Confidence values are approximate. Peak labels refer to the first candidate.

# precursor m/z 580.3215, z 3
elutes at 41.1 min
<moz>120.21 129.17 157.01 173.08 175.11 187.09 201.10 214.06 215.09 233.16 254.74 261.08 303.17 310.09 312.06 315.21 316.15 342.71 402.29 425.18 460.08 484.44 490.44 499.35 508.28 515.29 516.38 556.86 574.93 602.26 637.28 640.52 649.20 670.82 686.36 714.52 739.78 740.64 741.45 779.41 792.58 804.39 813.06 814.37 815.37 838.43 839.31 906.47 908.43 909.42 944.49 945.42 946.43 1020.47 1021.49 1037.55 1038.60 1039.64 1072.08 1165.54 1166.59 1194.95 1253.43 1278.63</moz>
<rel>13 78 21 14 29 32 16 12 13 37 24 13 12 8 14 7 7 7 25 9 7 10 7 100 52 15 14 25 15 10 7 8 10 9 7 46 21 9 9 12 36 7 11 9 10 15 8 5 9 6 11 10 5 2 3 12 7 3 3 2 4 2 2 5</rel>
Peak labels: 175.11 = y1 | 312.06 = y2 | 508.28 = y4 | 637.28 = y5 | 779.41 = y7 | 908.43 = y8 | 1037.55 = y9 | 1165.54 = y10 | 1278.63 = y11 | 739.78 = y13²⁺ | 261.08 = b2 | 714.52 = b13²⁺ | 1020.47 = y9-NH3 | 233.16 = a2 | 157.01 = y1-H2O or y2²⁺ | 254.74 = y4²⁺ or y7-H2O³⁺ | 120.21 = F immonium | 909.42 = y8 iso1 | 1038.60 = y9 iso1
Candidates, best first:
1) FLSLLKEEAAEPVHR, 0.99
Chemical formula: C79H127N21O23
Theoretical neutral mass: 1737.9414 Da
Precursor mass error: +0.7 ppm
Share of listed intensity explained: 34%
Bond coverage: 10 of 14
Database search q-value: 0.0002
Precursor neutral mass: 1737.943 Da

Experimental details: The specimen is from Xenopus laevis. Digestion: trypsin. Mass spectrometer: Orbitrap Fusion. Fragmentation method: HCD. Expect fragment mass errors of up to 0.5 m/z.